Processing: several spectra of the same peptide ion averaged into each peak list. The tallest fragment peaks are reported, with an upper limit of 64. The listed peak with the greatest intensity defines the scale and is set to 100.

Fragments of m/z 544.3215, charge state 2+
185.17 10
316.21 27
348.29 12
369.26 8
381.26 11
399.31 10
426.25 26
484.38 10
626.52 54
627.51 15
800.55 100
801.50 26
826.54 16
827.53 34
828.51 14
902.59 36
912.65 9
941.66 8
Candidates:
1) VSTSSVVLPAK - probable
Residues the ladder does not order: V1-T3, V6-A10
What each peak is:
y_7-H2O++ 348.29
y_6 626.52
y_6 isotope 627.51
y_8 800.55
y_8 isotope 801.50
b_10 941.66

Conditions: The material is from Zea mays. Acquired with HCD fragmentation. Fragment tolerance: 0.5 m/z.